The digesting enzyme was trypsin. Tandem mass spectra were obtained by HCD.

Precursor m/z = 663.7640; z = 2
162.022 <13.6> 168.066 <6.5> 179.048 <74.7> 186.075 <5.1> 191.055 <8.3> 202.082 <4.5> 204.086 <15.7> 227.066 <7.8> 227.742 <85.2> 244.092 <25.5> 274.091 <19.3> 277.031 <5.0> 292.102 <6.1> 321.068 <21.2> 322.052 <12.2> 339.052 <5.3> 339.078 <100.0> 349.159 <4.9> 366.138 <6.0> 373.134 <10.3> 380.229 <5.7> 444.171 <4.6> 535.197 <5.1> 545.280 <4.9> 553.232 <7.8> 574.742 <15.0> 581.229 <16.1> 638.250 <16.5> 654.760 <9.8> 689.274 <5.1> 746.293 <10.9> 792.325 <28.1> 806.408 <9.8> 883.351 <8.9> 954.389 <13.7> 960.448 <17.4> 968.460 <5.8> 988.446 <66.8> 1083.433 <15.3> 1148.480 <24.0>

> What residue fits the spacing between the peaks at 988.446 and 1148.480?
Difference 160.034, in line with cysteine (C) with carbamidomethylation (residue mass 160.031).

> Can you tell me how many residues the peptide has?
12 residues long.

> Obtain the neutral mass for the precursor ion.
(m/z − 1.00728) × 2 = 1325.513 Da.

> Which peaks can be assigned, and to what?
179.048 y1, 227.066 b2-17, 244.092 b2, 321.068 y2-18, 339.078 y2, 349.159 internal HGPG, 373.134 b3, 444.171 b4, 535.197 y4, 553.232 a5, 574.742 b11^2, 581.229 b5, 638.250 b6, 654.760 parent-18^2, 689.274 y6, 746.293 y7, 792.325 b8, 883.351 y8, 954.389 y9, 960.448 a10, 988.446 b10, 1083.433 y10, 1148.480 b11

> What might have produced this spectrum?
DQEAHGPGPVC(+57.02)C(+57.02)
Confidence: very high, 99%
Alternative assignments: nothing close

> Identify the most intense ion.
That's y2 at m/z 339.078, in other words the last 2 residues (CC), charge 1+.